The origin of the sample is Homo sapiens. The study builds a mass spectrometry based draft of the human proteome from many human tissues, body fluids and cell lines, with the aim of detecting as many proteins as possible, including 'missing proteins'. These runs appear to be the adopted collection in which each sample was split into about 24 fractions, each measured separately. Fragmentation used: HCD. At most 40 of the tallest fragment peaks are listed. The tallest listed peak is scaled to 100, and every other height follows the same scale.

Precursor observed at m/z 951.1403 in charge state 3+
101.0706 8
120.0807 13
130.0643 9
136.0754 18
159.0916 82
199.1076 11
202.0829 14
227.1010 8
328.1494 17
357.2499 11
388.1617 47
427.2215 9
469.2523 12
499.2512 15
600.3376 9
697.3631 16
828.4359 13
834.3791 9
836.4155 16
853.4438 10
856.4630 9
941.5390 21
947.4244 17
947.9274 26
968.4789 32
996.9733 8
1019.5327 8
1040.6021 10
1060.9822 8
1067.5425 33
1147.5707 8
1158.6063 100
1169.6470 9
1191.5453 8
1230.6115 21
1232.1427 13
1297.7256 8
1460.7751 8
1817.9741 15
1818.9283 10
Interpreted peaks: 357.2499 y3; 600.3376 y6; 828.4359 y8; 941.5390 y9; 1040.6021 y10; 1169.6470 y11; 1297.7256 y12; 1460.7751 y13; 1817.9741 y16; 1158.6063 y21^2; 1232.1427 y22^2; 202.0829 b2; 388.1617 b3; 499.2512 int(PEGSK); 101.0706 immonium Q; 120.0807 immonium F; 136.0754 immonium Y; 159.0916 immonium W
ID: SNWFPEGSKPFIYQEVIDLGGEPIK selected as M+1
Confidence: fairly high
Alternative assignments: -
Modifications: none
Elemental formula: C134H196N30O39
Share of listed intensity explained: 58%
Bond coverage: 12 of 24
Measured neutral mass: 2850.399 Da (M+1 peak)